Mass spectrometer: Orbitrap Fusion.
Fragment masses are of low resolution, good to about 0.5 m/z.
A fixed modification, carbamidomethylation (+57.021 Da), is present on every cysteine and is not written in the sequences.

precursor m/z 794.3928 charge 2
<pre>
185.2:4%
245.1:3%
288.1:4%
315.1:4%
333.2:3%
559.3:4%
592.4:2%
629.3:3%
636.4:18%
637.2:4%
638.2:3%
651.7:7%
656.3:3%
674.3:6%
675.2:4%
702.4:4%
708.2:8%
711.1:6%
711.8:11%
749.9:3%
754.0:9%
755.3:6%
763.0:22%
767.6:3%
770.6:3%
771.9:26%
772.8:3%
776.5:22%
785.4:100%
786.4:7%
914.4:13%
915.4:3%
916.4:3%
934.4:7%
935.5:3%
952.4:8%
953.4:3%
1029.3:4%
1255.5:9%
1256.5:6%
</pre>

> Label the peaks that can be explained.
[(185.2, "y1"), (315.1, "b2-H2O"), (333.2, "b2"), (559.3, "b4"), (636.4, "y5"), (637.2, "y5 iso1"), (656.3, "b5-H2O"), (674.3, "b5"), (711.8, "y11(2+)"), (785.4, "prec-H2O(2+)"), (914.4, "y7"), (915.4, "y7 iso1"), (934.4, "b7-H2O"), (952.4, "b7"), (953.4, "b7 iso1"), (1029.3, "y8"), (1255.5, "y10"), (1256.5, "y10 iso1")]

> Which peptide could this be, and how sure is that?
1) R(+10)R(+10)PEDYDIHNSR(+10) (almost certain, 99%)

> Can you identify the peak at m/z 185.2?
m/z 185.2 corresponds to y1, i.e. the last residue (R), charge 1+.

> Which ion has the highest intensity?
m/z 785.4 = prec-H2O(2+); the whole peptide after loss of water.

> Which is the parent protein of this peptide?
YTH domain-containing protein 1 (YTHDC1, Q96MU7), residues 535 to 546.

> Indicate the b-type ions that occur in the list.
b2, b4, b5 and b7.